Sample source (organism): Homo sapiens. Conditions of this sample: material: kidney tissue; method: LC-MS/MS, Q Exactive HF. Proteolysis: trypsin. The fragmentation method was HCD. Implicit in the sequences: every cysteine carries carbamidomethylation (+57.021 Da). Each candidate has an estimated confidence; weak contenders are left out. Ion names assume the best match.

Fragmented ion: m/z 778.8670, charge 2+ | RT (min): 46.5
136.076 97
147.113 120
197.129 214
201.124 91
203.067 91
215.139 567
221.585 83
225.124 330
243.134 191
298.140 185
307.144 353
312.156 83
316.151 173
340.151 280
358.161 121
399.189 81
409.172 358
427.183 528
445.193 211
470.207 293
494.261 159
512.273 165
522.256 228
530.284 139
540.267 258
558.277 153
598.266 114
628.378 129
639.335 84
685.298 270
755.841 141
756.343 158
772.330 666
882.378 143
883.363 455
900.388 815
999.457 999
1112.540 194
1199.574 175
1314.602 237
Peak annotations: y1 at 147.11 | y2 at 307.14 | y3 at 470.21 | y4 at 598.27 | y5 at 685.30 | y6 at 772.33 | y7 at 900.39 | y8 at 999.46 | y9 at 1112.54 | y10 at 1199.57 | y11 at 1314.60 | b2 at 243.13 | b3 at 358.16 | b4 at 445.19 | b5 at 558.28 | y7-18 at 882.38 | y7-17 at 883.36 | b2-18 at 225.12 | b3-18 at 340.15 | b4-18 at 427.18 | b5-18 at 540.27 | b6-18 at 639.34 | a2 at 215.14 | a5 at 530.28 | SL internal at 201.12 | DS internal at 203.07 | LDS-18 internal at 298.14 | LDS internal at 316.15 | immonium Y at 136.08
Possible identities: {"ELDSLVQSSQYCK": "99%"}
Mods: only the fixed ones
Formula: C65H105N17O25S
Calculated mass: 1555.7188 Da
Mass error: +0.4 ppm
Explained intensity: 82%
Cleavages seen: 11 of 12
Protein: Tetratricopeptide repeat protein 39A (TTC39A, Q5SRH9)
Protein positions: 200-212
Species: Homo sapiens